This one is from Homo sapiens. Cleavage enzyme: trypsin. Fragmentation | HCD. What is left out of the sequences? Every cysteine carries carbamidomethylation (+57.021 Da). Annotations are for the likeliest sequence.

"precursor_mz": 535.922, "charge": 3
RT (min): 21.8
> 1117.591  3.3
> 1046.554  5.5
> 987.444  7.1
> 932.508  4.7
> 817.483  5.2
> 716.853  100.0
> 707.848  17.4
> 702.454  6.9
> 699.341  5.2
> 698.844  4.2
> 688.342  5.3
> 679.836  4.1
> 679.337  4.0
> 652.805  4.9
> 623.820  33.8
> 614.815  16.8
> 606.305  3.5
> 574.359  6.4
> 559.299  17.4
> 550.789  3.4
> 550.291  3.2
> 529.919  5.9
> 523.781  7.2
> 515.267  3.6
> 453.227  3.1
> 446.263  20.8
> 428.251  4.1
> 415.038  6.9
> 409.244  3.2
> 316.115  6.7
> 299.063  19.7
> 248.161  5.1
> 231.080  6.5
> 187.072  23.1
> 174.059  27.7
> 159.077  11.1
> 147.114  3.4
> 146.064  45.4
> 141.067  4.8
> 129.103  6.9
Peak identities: 147.114 [y(1)] | 248.161 [y(2)] | 446.263 [y(4)] | 574.359 [y(5)] | 702.454 [y(6)] | 817.483 [y(7)] | 409.244 [y(7) 2+] | 932.508 [y(8)] | 1046.554 [y(9)] | 523.781 [y(9) 2+] | 1117.591 [y(10)] | 559.299 [y(10) 2+] | 623.820 [y(11) 2+] | 688.342 [y(12) 2+] | 716.853 [y(13) 2+] | 174.059 [b(1)] | 231.080 [b(2)] | 129.103 [y(1)-H2O] | 428.251 [y(4)-H2O] | 515.267 [y(9)-NH3 2+] | 550.291 [y(10)-H2O 2+] | 550.789 [y(10)-NH3 2+] | 614.815 [y(11)-H2O 2+] | 679.337 [y(12)-H2O 2+] | 707.848 [y(13)-H2O 2+] | 146.064 [a(1)] | 529.919 [precursor-H2O 3+] | 159.077 [int(GE-CO)] | 187.072 [int(GE)] | 316.115 [int(GEE)] | 679.836 [y(12)-H2O 2+ isotope]
Match: [Acetyl]-MGEEANDDKKPTTK
Chance of being right: 99%
PTMs: acetylation on the N-terminus
Chemical formula: C65H108N18O27S
Monoisotopic mass: 1604.7352 Da
Matched intensity: 88%
Bonds covered: 12 of 13
Protein match: Polyribonucleotide 5'-hydroxyl-kinase Clp1 (CLP1, Q92989)
Taxon: Homo sapiens
Measured neutral mass: 1604.744 Da
Stretches of unproven order: P11-T12